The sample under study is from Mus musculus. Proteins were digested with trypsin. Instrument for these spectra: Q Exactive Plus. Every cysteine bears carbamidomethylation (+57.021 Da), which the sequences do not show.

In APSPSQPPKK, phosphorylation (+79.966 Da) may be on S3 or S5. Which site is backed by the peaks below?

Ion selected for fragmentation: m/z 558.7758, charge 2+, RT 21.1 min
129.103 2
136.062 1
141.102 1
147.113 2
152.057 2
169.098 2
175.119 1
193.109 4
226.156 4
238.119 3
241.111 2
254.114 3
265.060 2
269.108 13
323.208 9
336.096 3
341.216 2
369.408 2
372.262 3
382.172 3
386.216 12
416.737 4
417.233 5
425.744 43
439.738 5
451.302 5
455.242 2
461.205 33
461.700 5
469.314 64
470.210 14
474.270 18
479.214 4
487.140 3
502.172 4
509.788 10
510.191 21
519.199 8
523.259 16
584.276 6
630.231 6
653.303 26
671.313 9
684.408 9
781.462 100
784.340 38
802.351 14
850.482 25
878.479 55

On the basis of b3 at 336.096, y6 at 684.408 and y7 at 781.462, the site that fits is S3, not S5. S3 is the site: APS[Phospho]PSQPPKK.

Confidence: near certain, 99%
Peak labels:
- 129.103: y1-H2O
- 141.102: a2
- 147.113: y1
- 169.098: b2
- 226.156: internal PK
- 238.119: b3-H3PO4
- 265.060: internal PS[Phospho]
- 323.208: internal PPK
- 336.096: b3
- 372.262: y3
- 425.744: y8-H3PO4(2+)
- 451.302: y4-H2O
- 469.314: y4
- 474.270: y9-H3PO4(2+)
- 502.172: b5-H2O
- 509.788: p-H3PO4(2+)
- 523.259: y9(2+)
- 630.231: b6-H2O
- 684.408: y6
- 781.462: y7
- 850.482: y8-H3PO4